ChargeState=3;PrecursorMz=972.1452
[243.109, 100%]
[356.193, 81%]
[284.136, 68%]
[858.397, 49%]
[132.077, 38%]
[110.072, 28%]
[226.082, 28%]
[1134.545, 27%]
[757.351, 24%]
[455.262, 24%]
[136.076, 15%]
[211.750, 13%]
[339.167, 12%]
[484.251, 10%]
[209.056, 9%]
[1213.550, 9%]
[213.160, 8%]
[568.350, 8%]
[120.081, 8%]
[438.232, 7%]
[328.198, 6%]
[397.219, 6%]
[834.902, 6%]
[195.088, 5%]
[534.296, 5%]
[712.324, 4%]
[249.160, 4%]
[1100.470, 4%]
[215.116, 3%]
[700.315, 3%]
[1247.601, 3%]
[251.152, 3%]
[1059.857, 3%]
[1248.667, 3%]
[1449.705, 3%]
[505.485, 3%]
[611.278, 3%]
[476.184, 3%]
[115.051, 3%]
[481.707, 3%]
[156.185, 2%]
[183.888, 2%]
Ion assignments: {"y3+ +HGA": 284.136, "y4+ +I": 397.219, "y5+ +S": 484.251, "y8+ +GSE": 757.351, "y9+ +T": 858.397, "y11+ +YI": 1134.545, "b2+ +NQ": 243.109, "b3+ +L": 356.193, "b4+ +V": 455.262, "b5+ +L": 568.350, "b2-NH3+": 226.082, "b3-NH3+": 339.167, "b4-NH3+": 438.232, "a2+": 215.116, "a3+": 328.198, "int HG": 195.088, "int LV": 213.160, "int IH": 251.152, "Imm-H": 110.072, "Imm-F": 120.081, "Imm-Y": 136.076}
Call: NQLVLIEQEHNFSDIYITGSESIHGA
Estimated confidence: 90%
Molecular formula: C128H196N34O44
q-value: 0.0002
Protein: Segregation and condensation protein A (scpA, P35154)
Taxon: Bacillus subtilis
Precursor neutral mass: 2913.414 Da
Stretches of unproven order: N1-Q2, I6-I15, Y16-I17, G19-E21, H24-A26

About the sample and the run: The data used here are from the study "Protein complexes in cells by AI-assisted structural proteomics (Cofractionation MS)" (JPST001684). Species: Bacillus subtilis subsp. subtilis str. 168. The sample: strain: 168. The protease used was trypsin. MS used: Q Exactive.